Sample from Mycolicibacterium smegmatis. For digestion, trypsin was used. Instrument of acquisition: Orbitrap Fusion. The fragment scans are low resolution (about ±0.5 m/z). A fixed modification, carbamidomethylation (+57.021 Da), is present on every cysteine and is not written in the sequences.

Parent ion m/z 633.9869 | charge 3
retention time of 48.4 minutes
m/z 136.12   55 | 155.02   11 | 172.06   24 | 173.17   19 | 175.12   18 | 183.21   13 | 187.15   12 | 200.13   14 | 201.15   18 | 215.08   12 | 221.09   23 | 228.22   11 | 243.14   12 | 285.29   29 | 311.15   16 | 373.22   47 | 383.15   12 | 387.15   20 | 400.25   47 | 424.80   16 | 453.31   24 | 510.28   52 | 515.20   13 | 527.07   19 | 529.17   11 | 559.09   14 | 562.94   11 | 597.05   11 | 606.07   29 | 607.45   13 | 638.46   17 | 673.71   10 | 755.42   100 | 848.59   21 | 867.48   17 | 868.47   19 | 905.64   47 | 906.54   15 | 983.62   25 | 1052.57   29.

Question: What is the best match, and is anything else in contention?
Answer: YGNQNLSAFGPLQHPTR [confident]

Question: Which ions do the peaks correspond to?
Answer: y_1 = 175.12 | y_3 = 373.22 | y_3 2+ = 187.15 | y_4 = 510.28 | y_5 = 638.46 | y_7 = 848.59 | y_8 = 905.64 | y_8 2+ = 453.31 | y_11 2+ = 606.07 | b_2 = 221.09 | y_11-H2O 2+ = 597.05 | b_14-H2O 2+ = 755.42 | b_8 2+ or y_7 2+ = 424.80 | y_9 2+ or b_10 2+ = 527.07 | y_9 or b_10 = 1052.57 | Y immonium = 136.12 | y_8 M+1 = 906.54

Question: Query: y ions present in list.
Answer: y1, y3, y4, y5, y7, y8 and y11.

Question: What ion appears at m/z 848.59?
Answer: What appears at m/z 848.59 is y_7, namely the last 7 residues (PLQHPTR), charge 1+.

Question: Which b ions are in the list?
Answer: b2.